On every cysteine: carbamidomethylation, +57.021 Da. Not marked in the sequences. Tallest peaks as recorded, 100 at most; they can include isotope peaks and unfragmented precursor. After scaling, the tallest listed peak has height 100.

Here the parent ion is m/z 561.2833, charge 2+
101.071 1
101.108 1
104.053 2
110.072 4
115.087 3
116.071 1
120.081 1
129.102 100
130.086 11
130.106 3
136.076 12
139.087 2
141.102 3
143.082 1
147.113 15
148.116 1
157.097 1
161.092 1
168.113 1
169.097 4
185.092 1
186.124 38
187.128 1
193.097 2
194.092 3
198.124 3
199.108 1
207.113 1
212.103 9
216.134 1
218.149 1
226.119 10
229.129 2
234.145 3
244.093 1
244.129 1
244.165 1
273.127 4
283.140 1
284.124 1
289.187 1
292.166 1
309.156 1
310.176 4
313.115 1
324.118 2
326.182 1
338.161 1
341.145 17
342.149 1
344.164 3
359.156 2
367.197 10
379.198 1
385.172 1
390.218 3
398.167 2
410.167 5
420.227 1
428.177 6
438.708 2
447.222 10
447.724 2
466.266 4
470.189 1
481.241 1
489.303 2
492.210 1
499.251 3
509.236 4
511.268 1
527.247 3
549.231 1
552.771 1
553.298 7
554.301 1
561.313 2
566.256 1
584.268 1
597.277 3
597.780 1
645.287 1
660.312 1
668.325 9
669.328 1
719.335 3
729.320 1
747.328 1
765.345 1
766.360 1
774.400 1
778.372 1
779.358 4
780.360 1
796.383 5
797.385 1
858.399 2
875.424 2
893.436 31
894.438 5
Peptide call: (carb)-GKPQDSVGYK
How sure: very likely
PTMs: carbamylation on the N-terminus
Molecular formula: C48H76N14O17
Precursor mass error: +0.7 ppm
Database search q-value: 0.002
Protein match: Microsomal triglyceride transfer protein large subunit (Mttp, O08601)
Residues: 49-58
Ion assignments:
147.113,y(1)+
310.176,y(2)+
367.197,y(3)+
466.266,y(4)+
553.298,y(5)+
668.325,y(6)+
796.383,y(7)+
893.436,y(8)+
447.222,y(8)++
511.268,y(9)++
229.129,b(2)+
326.182,b(3)+
129.102,y(1)-H2O+
130.086,y(1)-NH3+
292.166,y(2)-H2O+
778.372,y(7)-H2O+
779.358,y(7)-NH3+
875.424,y(8)-H2O+
438.708,y(8)-NH3++
212.103,b(2)-NH3+
309.156,b(3)-NH3+
552.771,prec-NH3++
226.119,internal SVG-H2O
244.129,internal SVG
341.145,internal PQD
359.156,internal DSVG
428.177,internal PQDS
527.247,internal PQDSV
584.268,internal PQDSVG
101.071,Imm-Q
101.108,Imm-K
136.076,Imm-Y
130.106,y(1)-H2O+ 13C
148.116,y(1)+ 13C
342.149,internal PQD 13C
447.724,y(8)++ 13C
554.301,y(5)+ 13C
669.328,y(6)+ 13C
780.360,y(7)-NH3+ 13C
797.385,y(7)+ 13C
894.438,y(8)+ 13C

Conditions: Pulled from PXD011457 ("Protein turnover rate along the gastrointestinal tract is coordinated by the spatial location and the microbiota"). The sample was sourced from Mus musculus. Recorded for this sample: fraction: SAX fraction pH 11. Proteins were digested with trypsin. Spectra were acquired by HCD fragmentation.